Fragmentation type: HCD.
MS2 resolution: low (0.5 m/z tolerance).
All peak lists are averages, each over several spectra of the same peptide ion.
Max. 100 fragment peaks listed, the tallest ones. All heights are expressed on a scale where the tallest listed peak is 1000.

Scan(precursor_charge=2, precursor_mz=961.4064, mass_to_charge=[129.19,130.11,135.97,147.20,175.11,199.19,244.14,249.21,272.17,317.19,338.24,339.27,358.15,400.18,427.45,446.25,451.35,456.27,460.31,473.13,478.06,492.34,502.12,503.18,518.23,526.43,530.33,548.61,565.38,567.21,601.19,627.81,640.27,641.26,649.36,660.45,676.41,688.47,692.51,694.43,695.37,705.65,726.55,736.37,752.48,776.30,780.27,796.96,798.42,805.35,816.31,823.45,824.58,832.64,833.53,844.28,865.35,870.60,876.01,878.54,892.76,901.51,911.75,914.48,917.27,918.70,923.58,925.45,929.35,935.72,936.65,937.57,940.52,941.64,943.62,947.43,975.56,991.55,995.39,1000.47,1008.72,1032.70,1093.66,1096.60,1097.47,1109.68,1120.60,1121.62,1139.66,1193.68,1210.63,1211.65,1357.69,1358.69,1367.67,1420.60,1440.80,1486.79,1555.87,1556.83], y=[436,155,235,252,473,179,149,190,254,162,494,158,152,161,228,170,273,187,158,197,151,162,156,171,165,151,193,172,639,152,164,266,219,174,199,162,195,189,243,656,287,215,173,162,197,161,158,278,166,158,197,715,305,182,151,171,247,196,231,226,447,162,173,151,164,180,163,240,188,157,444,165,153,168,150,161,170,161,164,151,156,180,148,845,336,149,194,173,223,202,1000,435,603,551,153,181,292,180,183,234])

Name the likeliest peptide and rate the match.
TSNDM[Oxidation]FNC[Carbamidomethyl]LEENIYR [almost certain, 99%]

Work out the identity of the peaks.
175.11: y1, 338.24: y2, 451.35: y3, 565.38: y4, 694.43: y5, 823.45: y6, 936.65: y7, 1096.60: y8, 1210.63: y9, 1357.69: y10, 676.41: y5-H2O, 400.18: b4-H2O, 798.42: a7, 824.58: y6 iso1, 937.57: y7 iso1, 1097.47: y8 iso1, 1211.65: y9 iso1, 1358.69: y10 iso1